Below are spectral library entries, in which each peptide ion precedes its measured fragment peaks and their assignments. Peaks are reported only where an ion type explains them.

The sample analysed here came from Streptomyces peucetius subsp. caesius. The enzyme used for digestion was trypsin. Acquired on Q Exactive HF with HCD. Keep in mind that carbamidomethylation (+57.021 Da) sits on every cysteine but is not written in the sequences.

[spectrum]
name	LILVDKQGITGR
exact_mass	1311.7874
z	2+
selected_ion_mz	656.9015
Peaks
101.072(26) [Q immonium] 143.118(34) [internal GI-CO] 171.113(15) [internal GI]
175.119(49) [y1+] 199.181(86) [a2+] 227.175(100) [b2+]
244.130(18) [internal DK] 333.187(13) [y3+] 340.259(26) [b3+]
446.269(12) [y4+] 503.294(33) [y5+] 543.818(36) [y10++]
631.351(34) [y6+] 759.445(43) [y7+] 874.476(77) [y8+]
973.533(44) [y9+] 1086.623(52) [y10+]
ID confidence: 0.99

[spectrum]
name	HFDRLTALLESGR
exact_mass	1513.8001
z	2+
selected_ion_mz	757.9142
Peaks
110.072(100) [H immonium] 120.082(22) [F immonium] 158.093(26) [y1-NH3+]
175.119(61) [y1+] 257.140(33) [a2+] 285.135(33) [b2+]
319.173(78) [y3+] 558.330(58) [y10++] 749.400(81) [precursor-NH3++]
846.462(20) [y8+] 954.518(21) [b8+] 959.561(18) [y9+]
1196.644(37) [b10+] 1213.650(20) [y11-NH3+] 1360.724(24) [y12-NH3+]
ID confidence: 0.90